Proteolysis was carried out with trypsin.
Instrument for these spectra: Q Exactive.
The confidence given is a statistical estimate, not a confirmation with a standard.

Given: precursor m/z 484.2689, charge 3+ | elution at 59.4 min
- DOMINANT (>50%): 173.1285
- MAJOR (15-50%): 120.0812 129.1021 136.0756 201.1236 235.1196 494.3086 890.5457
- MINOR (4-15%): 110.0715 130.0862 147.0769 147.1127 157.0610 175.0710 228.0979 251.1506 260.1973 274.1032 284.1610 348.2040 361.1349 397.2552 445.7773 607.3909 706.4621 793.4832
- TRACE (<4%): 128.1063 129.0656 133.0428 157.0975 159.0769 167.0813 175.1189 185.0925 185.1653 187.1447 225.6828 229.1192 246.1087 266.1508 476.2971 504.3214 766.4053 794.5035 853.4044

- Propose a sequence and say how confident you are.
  {"SLSSADPSVLPHLK": "very high"}

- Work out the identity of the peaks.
  147.1127 [y1]; 260.1973 [y2]; 397.2552 [y3]; 494.3086 [y4]; 607.3909 [y5]; 706.4621 [y6]; 890.5457 [y8]; 445.7773 [y8^2]; 201.1236 [b2]; 129.1021 [y1-18]; 130.0862 [y1-17]; 476.2971 [y4-18]; 173.1285 [a2]; 147.0769 [int(SS-28)]; 157.0610 [int(SS-18)]; 157.0975 [int(PS-28)]; 159.0769 [int(SA)]; 167.0813 [int(PS-18)]; 175.0710 [int(SS)]; 185.0925 [int(PS)]; 228.0979 [int(SSA-18)]; 235.1196 [int(PH)]; 246.1087 [int(SSA)]; 251.1506 [int(HL)]; 266.1508 [int(PSV-18)]; 274.1032 [int(SAD)]; 284.1610 [int(PSV)]; 348.2040 [int(LPH)]; 361.1349 [int(SSAD)]; 110.0715 [H immonium]